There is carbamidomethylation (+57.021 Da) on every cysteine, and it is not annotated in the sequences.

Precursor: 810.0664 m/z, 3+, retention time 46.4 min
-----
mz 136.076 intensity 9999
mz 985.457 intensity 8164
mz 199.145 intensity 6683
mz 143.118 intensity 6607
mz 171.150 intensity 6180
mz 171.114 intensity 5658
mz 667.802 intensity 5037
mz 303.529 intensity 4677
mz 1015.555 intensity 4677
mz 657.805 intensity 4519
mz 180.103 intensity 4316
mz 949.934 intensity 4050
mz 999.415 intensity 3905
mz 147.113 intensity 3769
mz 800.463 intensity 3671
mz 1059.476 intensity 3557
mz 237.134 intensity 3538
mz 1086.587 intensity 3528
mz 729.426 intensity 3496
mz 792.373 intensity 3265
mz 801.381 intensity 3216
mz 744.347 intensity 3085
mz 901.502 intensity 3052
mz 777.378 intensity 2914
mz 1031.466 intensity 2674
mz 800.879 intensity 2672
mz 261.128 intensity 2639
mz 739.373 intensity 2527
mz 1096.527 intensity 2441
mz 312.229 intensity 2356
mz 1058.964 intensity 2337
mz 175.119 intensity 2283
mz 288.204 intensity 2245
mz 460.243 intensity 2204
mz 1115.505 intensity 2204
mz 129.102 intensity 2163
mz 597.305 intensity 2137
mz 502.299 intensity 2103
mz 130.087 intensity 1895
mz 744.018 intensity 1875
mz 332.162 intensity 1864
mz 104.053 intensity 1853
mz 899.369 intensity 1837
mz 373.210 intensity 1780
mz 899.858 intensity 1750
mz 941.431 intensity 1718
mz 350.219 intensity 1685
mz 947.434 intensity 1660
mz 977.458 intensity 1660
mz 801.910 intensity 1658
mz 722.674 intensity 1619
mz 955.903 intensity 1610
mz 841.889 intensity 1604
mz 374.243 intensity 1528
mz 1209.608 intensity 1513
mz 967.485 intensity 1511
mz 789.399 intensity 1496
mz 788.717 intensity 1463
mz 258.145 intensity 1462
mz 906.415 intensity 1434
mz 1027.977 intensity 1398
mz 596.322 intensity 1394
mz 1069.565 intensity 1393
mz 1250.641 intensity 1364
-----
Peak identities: 147.113 [y1], 373.210 [y3], 460.243 [y4], 597.305 [y5], 739.373 [y7], 967.485 [y9], 1096.527 [y10], 1209.608 [y11], 777.378 [y15²⁺], 841.889 [y16²⁺], 906.415 [y17²⁺], 949.934 [y18²⁺], 985.457 [y19²⁺], 1058.964 [y20²⁺], 1115.505 [y21²⁺], 199.145 [b2], 312.229 [b3], 129.102 [y1-H2O], 130.087 [y1-NH3], 258.145 [y2-H2O], 941.431 [y18-NH3²⁺], 171.150 [a2], 332.162 [internal-LM(ox)A], 104.053 [immonium M]
Candidates:
- VVLM(ox)ASEEGGTEIEEVAAHSPEK (0.90)
Modifications: oxidation on M4 | Formula: C102H166N26O40S | Theoretical neutral mass: 2427.1475 Da | Precursor mass error: +12.3 ppm | Share of listed intensity explained: 36% | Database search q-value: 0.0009 | From protein: Succinate--CoA ligase [ADP-forming] subunit beta (sucC, A0ABT6THP0) | Position in protein: 121-143 | Measured neutral mass: 2427.177 Da | Order not fixed by the main ion series: G9-E12, E15-V16, P21-E22

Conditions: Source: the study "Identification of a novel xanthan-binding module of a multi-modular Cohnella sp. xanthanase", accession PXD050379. Sampled organism(s): Cohnella sp. Experimental condition: strain: 56 VKM B-36720; genome: JAZDQE000000000; material: culture supernatant (secretome); extract: in-gel tryptic digest. enzyme=trypsin. How were the spectra acquired? On Q Exactive HF, using HCD.